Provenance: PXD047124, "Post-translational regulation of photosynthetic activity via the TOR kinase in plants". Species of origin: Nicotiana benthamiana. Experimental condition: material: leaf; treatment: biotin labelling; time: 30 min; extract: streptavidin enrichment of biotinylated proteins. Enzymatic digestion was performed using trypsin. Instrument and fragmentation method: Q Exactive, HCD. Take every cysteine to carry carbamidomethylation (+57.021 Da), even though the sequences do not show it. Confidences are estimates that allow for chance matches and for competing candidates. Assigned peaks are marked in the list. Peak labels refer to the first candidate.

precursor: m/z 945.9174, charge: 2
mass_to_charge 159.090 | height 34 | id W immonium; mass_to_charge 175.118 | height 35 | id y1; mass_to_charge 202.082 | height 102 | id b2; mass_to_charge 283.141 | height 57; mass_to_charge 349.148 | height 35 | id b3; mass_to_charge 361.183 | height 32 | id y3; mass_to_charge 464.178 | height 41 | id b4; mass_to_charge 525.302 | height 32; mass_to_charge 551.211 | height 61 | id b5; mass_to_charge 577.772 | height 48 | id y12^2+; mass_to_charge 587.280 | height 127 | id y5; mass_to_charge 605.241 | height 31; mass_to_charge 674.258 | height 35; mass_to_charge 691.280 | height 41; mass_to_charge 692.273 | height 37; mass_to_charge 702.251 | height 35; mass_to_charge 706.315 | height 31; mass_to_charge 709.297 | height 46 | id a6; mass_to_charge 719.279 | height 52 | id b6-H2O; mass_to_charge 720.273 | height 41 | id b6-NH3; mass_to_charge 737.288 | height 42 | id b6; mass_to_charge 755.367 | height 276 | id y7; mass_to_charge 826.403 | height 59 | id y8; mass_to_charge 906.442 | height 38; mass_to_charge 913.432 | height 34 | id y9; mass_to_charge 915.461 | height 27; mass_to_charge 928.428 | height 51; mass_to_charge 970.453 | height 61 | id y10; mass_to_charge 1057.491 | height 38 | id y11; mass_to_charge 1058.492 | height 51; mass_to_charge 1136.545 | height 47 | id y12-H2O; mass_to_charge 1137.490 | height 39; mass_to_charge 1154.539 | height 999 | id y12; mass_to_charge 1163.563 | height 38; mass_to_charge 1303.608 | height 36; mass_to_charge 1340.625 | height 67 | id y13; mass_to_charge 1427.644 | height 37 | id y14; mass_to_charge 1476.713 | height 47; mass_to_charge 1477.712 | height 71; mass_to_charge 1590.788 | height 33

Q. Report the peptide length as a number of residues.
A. Number of residues: 18.

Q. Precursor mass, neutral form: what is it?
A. From (m/z − 1.00728) × 2 we get 1889.820 Da.

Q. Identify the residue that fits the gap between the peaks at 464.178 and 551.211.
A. For a gap of 87.033, the match is serine (S), with residue mass 87.032.

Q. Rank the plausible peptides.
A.
1. SNFDSWPSGSAPAPEEGR (99%)

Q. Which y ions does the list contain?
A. y1, y3, y5, y7, y8, y9, y10, y11, y12, y13 and y14.

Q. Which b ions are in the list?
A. b2, b3, b4, b5 and b6.

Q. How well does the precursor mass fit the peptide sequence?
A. Calculation gives m/z 945.9163, hence an error of +1.2 ppm.